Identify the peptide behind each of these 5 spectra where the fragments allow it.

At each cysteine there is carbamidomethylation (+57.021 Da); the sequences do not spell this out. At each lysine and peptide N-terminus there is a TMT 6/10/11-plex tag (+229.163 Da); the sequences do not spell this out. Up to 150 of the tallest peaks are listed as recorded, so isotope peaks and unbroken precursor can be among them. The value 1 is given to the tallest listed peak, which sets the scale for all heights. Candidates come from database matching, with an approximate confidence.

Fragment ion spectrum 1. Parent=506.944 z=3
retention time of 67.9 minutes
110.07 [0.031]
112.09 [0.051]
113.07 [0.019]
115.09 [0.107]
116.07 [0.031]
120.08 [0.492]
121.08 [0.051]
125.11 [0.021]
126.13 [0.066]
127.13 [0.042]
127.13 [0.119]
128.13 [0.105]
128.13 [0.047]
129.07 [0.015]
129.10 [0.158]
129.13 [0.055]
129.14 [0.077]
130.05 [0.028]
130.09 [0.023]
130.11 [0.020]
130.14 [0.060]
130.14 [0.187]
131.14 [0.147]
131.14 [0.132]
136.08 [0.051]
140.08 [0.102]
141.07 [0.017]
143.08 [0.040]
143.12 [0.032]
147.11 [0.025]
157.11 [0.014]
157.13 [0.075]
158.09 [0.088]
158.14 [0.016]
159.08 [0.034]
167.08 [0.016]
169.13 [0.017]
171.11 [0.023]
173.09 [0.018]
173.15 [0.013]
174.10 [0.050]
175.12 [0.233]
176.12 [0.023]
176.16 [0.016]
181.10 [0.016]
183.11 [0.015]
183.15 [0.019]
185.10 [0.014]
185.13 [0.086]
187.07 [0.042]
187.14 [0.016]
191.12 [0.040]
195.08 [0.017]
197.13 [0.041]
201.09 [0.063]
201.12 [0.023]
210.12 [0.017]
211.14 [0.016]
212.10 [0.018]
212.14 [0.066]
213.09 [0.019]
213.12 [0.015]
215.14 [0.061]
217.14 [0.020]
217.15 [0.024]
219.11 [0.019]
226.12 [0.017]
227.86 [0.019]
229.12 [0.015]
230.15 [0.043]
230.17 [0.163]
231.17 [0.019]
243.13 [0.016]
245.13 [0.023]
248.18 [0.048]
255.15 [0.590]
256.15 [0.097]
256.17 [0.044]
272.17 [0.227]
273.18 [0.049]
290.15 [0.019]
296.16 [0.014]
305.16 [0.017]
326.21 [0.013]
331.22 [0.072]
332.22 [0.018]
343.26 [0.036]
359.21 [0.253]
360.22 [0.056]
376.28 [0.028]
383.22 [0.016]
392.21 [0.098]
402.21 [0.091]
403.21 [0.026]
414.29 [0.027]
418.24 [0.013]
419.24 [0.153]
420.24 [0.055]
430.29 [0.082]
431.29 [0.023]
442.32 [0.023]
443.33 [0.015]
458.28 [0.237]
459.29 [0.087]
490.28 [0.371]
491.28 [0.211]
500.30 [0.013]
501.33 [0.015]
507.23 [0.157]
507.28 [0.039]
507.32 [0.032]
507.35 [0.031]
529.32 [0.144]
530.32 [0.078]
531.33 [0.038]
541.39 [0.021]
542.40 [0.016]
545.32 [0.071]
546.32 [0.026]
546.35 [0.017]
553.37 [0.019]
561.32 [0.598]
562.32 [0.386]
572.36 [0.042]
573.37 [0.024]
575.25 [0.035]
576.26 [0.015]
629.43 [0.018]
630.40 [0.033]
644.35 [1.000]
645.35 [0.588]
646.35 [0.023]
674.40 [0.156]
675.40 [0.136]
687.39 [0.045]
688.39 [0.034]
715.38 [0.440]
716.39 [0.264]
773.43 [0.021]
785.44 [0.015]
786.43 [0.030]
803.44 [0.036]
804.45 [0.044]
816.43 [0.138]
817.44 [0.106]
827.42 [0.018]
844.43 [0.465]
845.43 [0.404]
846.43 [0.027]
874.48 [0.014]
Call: EVADAEIAAFPR via the M+1 peak
Estimated confidence: 0.99
Could also be: none
Modifications: only the fixed ones
Matched intensity: 84%
Bond coverage: 11 of 11
Residues the ladder does not order: none
Assigned peaks: 112.09: imm. R-NH3, 115.09: internal-AA-CO, 120.08: imm. F, 121.08: imm. F M+1, 126.13: reporter, 127.13: reporter, 127.13: reporter, 128.13: reporter, 128.13: reporter, 129.13: reporter, 129.14: reporter, 130.14: reporter, 130.14: reporter, 131.14: reporter, 131.14: reporter, 143.08: internal-AA, 143.12: internal-VA-CO, 157.11: y1-H2O, 157.13: internal-IA-CO, 158.09: y1-NH3, 158.14: internal-IA-CO M+1, 159.08: internal-AD-CO, 171.11: internal-VA, 173.09: internal-AE-CO, 175.12: y1, 176.12: y1 M+1, 185.13: internal-IA, 187.07: internal-AD, 191.12: internal-AF-CO, 201.09: internal-AE, 210.12: y3^2, 215.14: internal-EI-CO, 219.11: internal-AF, 230.17: cleaved tag, 231.17: cleaved tag M+1, 243.13: internal-EI, 245.13: internal-FP, 255.15: y2-NH3, 256.15: y2-NH3 M+1, 256.17: internal-IAA, 272.17: y2, 273.18: y2 M+1, 290.15: internal-AAF, 331.22: a1, 332.22: a1 M+1, 359.21: b1, 360.22: b1 M+1, 402.21: y3-NH3, 403.21: y3-NH3 M+1, 419.24: y3, 420.24: y3 M+1, 430.29: a2, 431.29: a2 M+1, 458.28: b2, 459.29: b2 M+1, 490.28: y4, 491.28: y4 M+1, 501.33: a3, 529.32: b3, 530.32: b3 M+1, 531.33: b3 M+2, 561.32: y5, 562.32: y5 M+1, 644.35: b4, 645.35: b4 M+1, 646.35: b4 M+2, 674.40: y6, 675.40: y6 M+1, 687.39: a5, 688.39: a5 M+1, 715.38: b5, 716.39: b5 M+1, 785.44: y7-H2O, 786.43: y7-H2O M+1, 803.44: y7, 804.45: y7 M+1, 816.43: a6, 817.44: a6 M+1, 844.43: b6, 845.43: b6 M+1, 846.43: b6 M+2, 874.48: y8

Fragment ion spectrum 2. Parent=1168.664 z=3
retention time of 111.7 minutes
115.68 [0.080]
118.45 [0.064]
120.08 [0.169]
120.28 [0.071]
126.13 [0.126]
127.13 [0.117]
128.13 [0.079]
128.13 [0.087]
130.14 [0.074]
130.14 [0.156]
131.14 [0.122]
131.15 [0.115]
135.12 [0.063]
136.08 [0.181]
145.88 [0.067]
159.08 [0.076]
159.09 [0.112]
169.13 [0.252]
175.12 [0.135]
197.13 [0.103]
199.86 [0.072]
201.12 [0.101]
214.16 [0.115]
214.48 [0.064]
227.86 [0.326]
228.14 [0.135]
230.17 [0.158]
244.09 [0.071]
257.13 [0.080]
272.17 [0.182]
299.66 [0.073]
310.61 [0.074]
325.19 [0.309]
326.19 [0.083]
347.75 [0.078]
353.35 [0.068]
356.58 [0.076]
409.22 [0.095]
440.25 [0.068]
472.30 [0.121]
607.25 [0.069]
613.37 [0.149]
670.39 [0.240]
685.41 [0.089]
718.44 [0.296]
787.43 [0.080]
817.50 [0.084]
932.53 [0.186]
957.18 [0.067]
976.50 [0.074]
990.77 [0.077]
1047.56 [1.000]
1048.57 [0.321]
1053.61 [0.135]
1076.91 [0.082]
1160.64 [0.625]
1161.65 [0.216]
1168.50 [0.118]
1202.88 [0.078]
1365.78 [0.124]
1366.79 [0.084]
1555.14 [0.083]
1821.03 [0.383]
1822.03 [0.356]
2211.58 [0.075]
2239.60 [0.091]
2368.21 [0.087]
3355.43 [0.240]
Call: IEVFVDDIPVQVVPGTTVLQAAAQIGVEIPR via the M+1 peak
Estimated confidence: 0.90
Could also be: none
Modifications: only the fixed ones
Matched intensity: 68%
Bond coverage: 13 of 30
Residues the ladder does not order: I1-E2, V3-F4, P9-V13, P14-V18, L19-A21, A22-I25, V27-I29
Assigned peaks: 120.08: imm. F, 126.13: reporter, 127.13: reporter, 128.13: reporter, 128.13: reporter, 130.14: reporter, 130.14: reporter, 131.14: reporter, 131.15: reporter, 159.08: internal-GT, 169.13: internal-PV-CO, 175.12: y1, 197.13: internal-PV, 201.12: internal-TV, 228.14: internal-VQ, 230.17: cleaved tag, 272.17: y2, 325.19: internal-PVQ, 326.19: internal-PVQ M+1, 472.30: b2, 613.37: y5, 670.39: y6, 718.44: b4, 817.50: b5, 932.53: b6, 1047.56: b7, 1048.57: b7 M+1, 1053.61: y10, 1160.64: b8, 1161.65: b8 M+1, 1365.78: y13, 1366.79: y13 M+1, 1821.03: y18, 1822.03: y18 M+1

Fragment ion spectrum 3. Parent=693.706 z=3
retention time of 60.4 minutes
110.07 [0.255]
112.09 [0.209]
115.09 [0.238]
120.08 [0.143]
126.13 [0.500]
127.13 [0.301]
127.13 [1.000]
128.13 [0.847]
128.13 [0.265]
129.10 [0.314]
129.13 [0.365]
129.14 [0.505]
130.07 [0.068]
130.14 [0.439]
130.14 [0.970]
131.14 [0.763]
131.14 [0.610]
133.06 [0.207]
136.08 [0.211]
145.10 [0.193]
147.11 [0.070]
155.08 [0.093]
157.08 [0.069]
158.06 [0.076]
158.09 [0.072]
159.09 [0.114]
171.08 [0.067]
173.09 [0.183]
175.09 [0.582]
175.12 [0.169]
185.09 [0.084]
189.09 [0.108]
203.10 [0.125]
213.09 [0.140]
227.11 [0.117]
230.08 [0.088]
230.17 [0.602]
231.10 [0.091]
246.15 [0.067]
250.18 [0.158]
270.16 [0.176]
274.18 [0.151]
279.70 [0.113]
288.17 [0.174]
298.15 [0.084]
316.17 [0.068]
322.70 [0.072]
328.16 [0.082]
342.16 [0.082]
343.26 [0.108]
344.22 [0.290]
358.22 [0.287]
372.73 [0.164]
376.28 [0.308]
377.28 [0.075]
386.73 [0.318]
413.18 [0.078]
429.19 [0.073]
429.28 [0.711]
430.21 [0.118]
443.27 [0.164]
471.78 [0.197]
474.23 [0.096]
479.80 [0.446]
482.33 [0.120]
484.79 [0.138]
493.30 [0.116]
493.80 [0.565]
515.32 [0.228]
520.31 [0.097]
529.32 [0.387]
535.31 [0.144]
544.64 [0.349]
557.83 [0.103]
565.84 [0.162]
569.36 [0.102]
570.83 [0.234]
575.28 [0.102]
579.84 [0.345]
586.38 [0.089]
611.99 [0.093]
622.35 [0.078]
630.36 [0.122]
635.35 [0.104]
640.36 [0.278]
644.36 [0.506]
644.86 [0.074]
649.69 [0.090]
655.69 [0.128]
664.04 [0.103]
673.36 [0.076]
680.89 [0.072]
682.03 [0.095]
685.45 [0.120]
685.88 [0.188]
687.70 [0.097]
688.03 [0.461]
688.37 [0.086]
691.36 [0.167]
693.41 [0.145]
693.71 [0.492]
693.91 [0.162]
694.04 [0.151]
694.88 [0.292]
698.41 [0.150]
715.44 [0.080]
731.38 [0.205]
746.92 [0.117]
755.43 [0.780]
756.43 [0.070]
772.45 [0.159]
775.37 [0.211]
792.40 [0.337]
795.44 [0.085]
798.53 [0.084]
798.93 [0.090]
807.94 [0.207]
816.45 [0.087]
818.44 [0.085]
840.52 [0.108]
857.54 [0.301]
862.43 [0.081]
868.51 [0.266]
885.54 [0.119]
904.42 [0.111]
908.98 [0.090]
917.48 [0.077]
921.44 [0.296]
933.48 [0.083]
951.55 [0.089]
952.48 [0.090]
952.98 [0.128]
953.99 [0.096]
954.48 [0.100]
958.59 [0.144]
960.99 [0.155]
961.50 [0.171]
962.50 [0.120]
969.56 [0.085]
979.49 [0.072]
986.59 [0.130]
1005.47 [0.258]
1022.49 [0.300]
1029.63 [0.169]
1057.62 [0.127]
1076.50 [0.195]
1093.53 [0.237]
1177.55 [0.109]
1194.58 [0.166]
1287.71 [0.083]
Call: LRSEGLTATETSRW[Oxidation]LN
Estimated confidence: 0.75
Could also be: none
Assigned peaks: 112.09: imm. R-NH3, 126.13: reporter, 127.13: reporter, 127.13: reporter, 128.13: reporter, 128.13: reporter, 129.13: reporter, 129.14: reporter, 130.14: reporter, 130.14: reporter, 131.14: reporter, 131.14: reporter, 133.06: y1, 145.10: internal-TA-CO, 155.08: internal-TA-H2O, 159.09: imm. W, 171.08: internal-TS-H2O, 173.09: internal-TA, 189.09: internal-TS, 203.10: internal-TE-CO, 213.09: internal-TE-H2O, 230.17: cleaved tag, 231.10: internal-TE, 246.15: y2, 250.18: b2^2, 288.17: internal-W[Oxidation]L-CO, 316.17: internal-W[Oxidation]L, 343.26: b1, 358.22: b4^2, 386.73: b5^2, 430.21: y3-H2O, 443.27: b6^2, 474.23: internal-ETSR, 482.33: b2-NH3, 484.79: b7-H2O^2, 493.80: b7^2, 520.31: b8-H2O^2, 529.32: b8^2, 569.36: b3-NH3, 570.83: b9-H2O^2, 579.84: b9^2, 635.35: b10-H2O^2, 644.36: b10^2, 644.86: b10^2 M+1, 685.88: b11-H2O^2, 687.70: precursor-H2O^3, 688.03: precursor-NH3^3, 688.37: precursor-NH3^3 M+1, 691.36: y5, 693.71: precursor^3, 694.04: precursor^3 M+1, 698.41: b4-NH3, 715.44: b4, 755.43: b5-NH3, 756.43: b5-NH3 M+1, 772.45: b5, 775.37: y6-NH3, 792.40: y6, 807.94: b13-NH3^2, 816.45: b13^2, 857.54: a6, 868.51: b6-NH3, 885.54: b6, 904.42: y7-NH3, 908.98: b14-NH3^2, 921.44: y7, 958.59: a7, 969.56: b7-NH3, 986.59: b7, 1005.47: y8-NH3, 1022.49: y8, 1029.63: a8, 1057.62: b8, 1076.50: y9-NH3, 1093.53: y9, 1177.55: y10-NH3, 1194.58: y10, 1287.71: b10

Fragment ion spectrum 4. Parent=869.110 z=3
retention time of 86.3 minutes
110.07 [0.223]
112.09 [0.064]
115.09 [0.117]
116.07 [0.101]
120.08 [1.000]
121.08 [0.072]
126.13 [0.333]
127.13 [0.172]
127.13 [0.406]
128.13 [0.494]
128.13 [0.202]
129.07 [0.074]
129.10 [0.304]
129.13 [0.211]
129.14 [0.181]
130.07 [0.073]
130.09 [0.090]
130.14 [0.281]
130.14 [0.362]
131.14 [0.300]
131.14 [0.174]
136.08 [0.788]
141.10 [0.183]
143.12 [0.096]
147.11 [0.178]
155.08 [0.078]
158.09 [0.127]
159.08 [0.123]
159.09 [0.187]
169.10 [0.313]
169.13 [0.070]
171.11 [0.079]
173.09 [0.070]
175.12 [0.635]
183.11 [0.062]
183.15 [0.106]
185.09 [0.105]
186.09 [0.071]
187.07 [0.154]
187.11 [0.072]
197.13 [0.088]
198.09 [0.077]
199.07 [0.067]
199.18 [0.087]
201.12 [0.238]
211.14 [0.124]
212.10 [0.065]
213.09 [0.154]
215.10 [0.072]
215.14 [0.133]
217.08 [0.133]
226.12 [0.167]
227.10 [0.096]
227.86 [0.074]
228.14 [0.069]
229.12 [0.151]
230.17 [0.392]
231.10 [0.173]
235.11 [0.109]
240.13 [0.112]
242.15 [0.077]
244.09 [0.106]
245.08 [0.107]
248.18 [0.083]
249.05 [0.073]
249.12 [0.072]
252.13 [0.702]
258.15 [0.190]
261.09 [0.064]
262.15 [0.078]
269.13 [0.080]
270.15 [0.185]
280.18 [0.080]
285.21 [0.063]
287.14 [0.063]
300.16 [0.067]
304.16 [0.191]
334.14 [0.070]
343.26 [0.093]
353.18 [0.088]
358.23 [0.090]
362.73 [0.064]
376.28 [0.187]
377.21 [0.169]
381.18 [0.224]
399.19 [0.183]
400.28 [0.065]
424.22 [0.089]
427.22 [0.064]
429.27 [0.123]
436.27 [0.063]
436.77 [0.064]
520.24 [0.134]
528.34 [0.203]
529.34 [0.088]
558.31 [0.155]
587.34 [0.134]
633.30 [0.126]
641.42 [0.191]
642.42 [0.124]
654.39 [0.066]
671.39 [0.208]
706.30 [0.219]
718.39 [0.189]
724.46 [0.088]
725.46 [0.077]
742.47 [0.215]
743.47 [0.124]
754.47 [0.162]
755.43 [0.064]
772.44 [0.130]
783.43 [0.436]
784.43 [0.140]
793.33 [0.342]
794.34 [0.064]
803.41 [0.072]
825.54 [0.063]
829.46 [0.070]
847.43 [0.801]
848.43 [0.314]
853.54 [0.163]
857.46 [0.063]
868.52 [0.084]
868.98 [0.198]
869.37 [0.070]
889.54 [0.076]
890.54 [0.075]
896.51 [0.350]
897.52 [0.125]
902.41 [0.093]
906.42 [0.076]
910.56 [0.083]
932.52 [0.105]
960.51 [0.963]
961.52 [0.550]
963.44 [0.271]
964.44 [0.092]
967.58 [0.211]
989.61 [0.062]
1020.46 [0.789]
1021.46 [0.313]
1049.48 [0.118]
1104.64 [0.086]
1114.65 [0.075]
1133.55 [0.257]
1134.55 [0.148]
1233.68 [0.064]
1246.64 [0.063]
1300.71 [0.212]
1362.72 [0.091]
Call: M[Oxidation]PLMEIPATELIGGISGESEER via the M+1 peak
Estimated confidence: 0.99
Could also be: none
Modifications: oxidation on M1
Matched intensity: 50%
Bond coverage: 15 of 21
Residues the ladder does not order: P2-L3, P7-E10, G17-E18, S19-E20
Assigned peaks: 112.09: imm. R-NH3, 126.13: reporter, 127.13: reporter, 127.13: reporter, 128.13: reporter, 128.13: reporter, 129.13: reporter, 129.14: reporter, 130.14: reporter, 130.14: reporter, 131.14: reporter, 131.14: reporter, 158.09: y1-NH3, 175.12: y1, 228.14: internal-IGG, 230.17: cleaved tag, 240.13: internal-GIS-H2O, 252.13: internal-PAT-H2O, 258.15: internal-GIS, 270.15: internal-PAT, 287.14: y2-NH3, 304.16: y2, 377.21: b1, 399.19: internal-PATE, 520.24: y4, 587.34: b3, 654.39: b4-CH4SO, 706.30: y6, 718.39: b4, 783.43: b5-CH4SO, 784.43: b5-CH4SO M+1, 793.33: y7, 794.34: y7 M+1, 847.43: b5, 848.43: b5 M+1, 896.51: b6-CH4SO, 897.52: b6-CH4SO M+1, 906.42: y8, 932.52: a6, 960.51: b6, 961.52: b6 M+1, 963.44: y9, 964.44: y9 M+1, 1020.46: y10, 1021.46: y10 M+1, 1133.55: y11, 1134.55: y11 M+1, 1246.64: y12

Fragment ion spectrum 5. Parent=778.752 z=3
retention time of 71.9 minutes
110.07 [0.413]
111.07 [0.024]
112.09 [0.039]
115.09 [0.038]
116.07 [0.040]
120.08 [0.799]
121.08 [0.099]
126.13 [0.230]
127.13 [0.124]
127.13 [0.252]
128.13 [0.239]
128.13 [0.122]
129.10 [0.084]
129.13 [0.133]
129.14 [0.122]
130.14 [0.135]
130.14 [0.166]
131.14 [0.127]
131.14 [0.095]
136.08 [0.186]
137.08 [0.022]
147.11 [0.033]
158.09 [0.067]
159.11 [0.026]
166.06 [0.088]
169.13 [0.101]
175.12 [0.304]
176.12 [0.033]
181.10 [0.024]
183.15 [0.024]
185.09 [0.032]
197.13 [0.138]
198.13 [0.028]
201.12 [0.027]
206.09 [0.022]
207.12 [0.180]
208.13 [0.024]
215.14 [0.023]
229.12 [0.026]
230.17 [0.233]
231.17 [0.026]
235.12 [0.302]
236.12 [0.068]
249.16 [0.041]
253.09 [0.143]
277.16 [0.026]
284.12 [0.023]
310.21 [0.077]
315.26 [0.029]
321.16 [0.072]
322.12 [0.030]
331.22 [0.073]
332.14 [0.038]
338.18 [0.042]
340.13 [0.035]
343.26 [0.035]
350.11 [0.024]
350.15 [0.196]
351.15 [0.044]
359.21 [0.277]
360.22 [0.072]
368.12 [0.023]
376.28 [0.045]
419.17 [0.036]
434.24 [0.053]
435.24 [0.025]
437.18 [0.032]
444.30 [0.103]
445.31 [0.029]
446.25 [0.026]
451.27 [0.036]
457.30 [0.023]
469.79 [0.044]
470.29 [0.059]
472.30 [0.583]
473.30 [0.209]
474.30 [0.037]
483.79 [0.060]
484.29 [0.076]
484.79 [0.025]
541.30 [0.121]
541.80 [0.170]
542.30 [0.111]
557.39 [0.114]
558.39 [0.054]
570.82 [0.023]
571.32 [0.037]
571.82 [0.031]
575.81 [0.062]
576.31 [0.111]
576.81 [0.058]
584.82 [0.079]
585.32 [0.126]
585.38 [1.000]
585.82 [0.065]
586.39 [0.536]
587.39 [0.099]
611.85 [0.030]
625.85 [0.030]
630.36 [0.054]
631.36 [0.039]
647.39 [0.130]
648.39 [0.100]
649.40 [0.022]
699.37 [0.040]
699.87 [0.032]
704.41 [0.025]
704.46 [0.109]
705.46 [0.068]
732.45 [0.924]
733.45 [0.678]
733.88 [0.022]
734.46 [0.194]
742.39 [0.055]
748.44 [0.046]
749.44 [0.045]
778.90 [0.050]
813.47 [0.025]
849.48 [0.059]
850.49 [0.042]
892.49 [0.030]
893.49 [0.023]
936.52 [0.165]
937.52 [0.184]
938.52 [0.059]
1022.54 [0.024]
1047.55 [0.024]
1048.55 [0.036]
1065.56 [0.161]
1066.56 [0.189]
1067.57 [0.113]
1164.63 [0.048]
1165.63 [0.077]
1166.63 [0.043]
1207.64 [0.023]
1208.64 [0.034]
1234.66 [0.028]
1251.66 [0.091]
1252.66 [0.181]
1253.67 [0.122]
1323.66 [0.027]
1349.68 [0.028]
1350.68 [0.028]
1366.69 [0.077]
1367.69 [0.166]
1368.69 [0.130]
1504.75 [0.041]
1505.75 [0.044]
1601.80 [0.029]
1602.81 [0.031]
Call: ELIFPHDSVESTTPVLYR via the M+2 peak
Estimated confidence: 0.99
Could also be: none
Modifications: only the fixed ones
Matched intensity: 89%
Bond coverage: 15 of 17
Residues the ladder does not order: P5-H6, P14-V15
Assigned peaks: 110.07: imm. H, 111.07: imm. H M+1, 112.09: imm. R-NH3, 120.08: imm. F, 121.08: imm. F M+1, 126.13: reporter, 127.13: reporter, 127.13: reporter, 128.13: reporter, 128.13: reporter, 129.13: reporter, 129.14: reporter, 130.14: reporter, 130.14: reporter, 131.14: reporter, 131.14: reporter, 136.08: imm. Y, 137.08: imm. Y M+1, 158.09: y1-NH3, 169.13: internal-PV-CO, 175.12: y1, 176.12: y1 M+1, 197.13: internal-PV, 198.13: internal-PV M+1, 201.12: internal-VE-CO, 207.12: internal-PH-CO, 208.13: internal-PH-CO M+1, 229.12: internal-VE, 230.17: cleaved tag, 231.17: cleaved tag M+1, 235.12: internal-PH, 236.12: internal-PH M+1, 249.16: internal-LY-CO, 253.09: internal-HD, 277.16: internal-LY, 310.21: internal-PVL, 321.16: y2-NH3, 322.12: internal-HDS-H2O, 331.22: a1, 338.18: y2, 340.13: internal-HDS, 350.15: internal-PHD, 351.15: internal-PHD M+1, 359.21: b1, 360.22: b1 M+1, 434.24: y3-NH3, 435.24: y3-NH3 M+1, 437.18: internal-PHDS, 444.30: a2, 445.31: a2 M+1, 451.27: y3, 472.30: b2, 473.30: b2 M+1, 474.30: b2 M+2, 483.79: b6^2, 484.29: b6^2 M+1, 484.79: b6^2 M+2, 541.30: b7^2, 541.80: b7^2 M+1, 542.30: b7^2 M+2, 557.39: a3, 558.39: a3 M+1, 575.81: b8-H2O^2, 576.31: b8-H2O^2 M+1, 576.81: b8-H2O^2 M+2, 584.82: b8^2, 585.38: b3, 586.39: b3 M+1, 587.39: b3 M+2, 630.36: y5-NH3, 631.36: y5-NH3 M+1, 647.39: y5, 648.39: y5 M+1, 649.40: y5 M+2, 704.46: a4, 705.46: a4 M+1, 732.45: b4, 733.45: b4 M+1, 734.46: b4 M+2, 742.39: b11^2, 748.44: y6, 749.44: y6 M+1, 849.48: y7, 850.49: y7 M+1, 936.52: y8, 937.52: y8 M+1, 938.52: y8 M+2, 1047.55: y9-H2O, 1048.55: y9-H2O M+1, 1065.56: y9, 1066.56: y9 M+1, 1067.57: y9 M+2, 1164.63: y10, 1165.63: y10 M+1, 1166.63: precursor^2, 1251.66: y11, 1252.66: y11 M+1, 1253.67: y11 M+2, 1366.69: y12, 1367.69: y12 M+1, 1368.69: y12 M+2

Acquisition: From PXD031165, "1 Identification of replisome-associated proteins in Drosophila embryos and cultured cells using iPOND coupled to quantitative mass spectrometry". Species of origin: Drosophila melanogaster. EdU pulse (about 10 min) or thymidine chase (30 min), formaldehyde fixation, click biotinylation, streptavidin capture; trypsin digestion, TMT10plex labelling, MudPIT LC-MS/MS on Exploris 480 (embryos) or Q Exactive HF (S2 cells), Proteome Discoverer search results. Experimental condition: extract: iPOND streptavidin pull-down of EdU-labelled nascent chromatin; multiplexed conditions: EdU pulse and thymidine chase replicates. Proteolysis was carried out with trypsin. Fragmentation was done with HCD.